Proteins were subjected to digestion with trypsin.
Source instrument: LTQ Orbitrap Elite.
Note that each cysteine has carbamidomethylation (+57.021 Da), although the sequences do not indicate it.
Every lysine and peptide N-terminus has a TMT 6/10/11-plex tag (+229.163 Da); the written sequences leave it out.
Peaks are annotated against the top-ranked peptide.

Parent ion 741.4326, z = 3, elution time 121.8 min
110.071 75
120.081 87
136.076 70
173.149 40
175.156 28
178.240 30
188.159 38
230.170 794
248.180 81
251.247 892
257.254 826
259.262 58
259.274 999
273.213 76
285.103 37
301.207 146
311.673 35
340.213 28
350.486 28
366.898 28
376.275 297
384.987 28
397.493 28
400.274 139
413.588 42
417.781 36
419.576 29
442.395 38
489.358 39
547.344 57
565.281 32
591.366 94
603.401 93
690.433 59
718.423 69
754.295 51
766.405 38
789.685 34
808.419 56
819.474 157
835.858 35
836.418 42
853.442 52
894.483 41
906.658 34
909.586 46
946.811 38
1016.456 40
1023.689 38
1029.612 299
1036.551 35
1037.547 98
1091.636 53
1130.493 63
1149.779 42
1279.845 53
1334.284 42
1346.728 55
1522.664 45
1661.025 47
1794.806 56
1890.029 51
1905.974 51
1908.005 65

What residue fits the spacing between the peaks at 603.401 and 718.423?
A residue mass of 115.027, that of aspartate (D), matches the observed gap of 115.022.

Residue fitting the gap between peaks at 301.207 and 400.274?
The gap equals 99.067 and corresponds to valine (V), which has a residue mass of 99.068.

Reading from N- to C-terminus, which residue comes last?
That is lysine (K).

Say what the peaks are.
376.28 y1 +K
489.36 y2 +I
603.40 y3 +N
718.42 y4 +D
819.47 y5 +T
1029.61 y7 +PI
301.21 b1 +A
400.27 b2 +V
547.34 b3 +F
836.42 b5 +CE
273.21 a1
808.42 a5
120.08 imm. F
230.17 whole tag

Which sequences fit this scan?
AVFCEKPITDNIK
Confidence in the match: confident, 99%